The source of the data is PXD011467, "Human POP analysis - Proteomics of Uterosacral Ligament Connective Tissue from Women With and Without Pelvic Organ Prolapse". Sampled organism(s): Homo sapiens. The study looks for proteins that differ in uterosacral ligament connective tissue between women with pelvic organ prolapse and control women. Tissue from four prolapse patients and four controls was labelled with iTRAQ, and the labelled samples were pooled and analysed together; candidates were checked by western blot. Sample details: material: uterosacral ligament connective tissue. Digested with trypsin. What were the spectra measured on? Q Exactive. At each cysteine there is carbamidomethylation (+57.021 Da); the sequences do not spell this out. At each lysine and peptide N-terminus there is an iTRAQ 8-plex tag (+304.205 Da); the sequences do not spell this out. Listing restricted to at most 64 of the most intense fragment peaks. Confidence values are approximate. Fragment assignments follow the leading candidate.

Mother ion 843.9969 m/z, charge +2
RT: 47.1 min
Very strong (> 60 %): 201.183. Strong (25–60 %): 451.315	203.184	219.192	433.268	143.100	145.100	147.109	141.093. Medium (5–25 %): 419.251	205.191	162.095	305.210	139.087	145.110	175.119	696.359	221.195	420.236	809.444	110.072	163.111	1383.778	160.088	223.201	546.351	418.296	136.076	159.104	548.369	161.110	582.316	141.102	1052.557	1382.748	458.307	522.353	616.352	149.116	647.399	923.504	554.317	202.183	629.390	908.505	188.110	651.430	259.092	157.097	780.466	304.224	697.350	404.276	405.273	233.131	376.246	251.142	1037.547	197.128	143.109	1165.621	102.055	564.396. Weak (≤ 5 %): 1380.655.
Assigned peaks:
y1 +K 451.315
y2 +A 522.353
b1 +Q 433.268
b2 +L 546.351
b3 +T 647.399
b5 +FE 923.504
b6 +E 1052.557
b7 +I 1165.621
b3-H2O 629.390
a1 405.273
Imm-E 102.055
tag ion 305.210
Proposed sequence: QLTFEEIAK, almost certain
Monoisotopic mass: 1685.9813 Da
Mass error: -1.2 ppm
Backbone bonds with an ion: 7 of 8
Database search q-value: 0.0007
From protein: 26S proteasome non-ATPase regulatory subunit 13 (PSMD13, Q9UNM6)
Organism: Homo sapiens
Observed mass: 1685.979 Da
Likely co-fragmented peptide: NYNLVESLK, 2+, precursor 844.49. Ions: y2 564.396, b2 582.316, y3 651.430, b3 696.359, b4 809.444, b5 908.505, b6 1037.547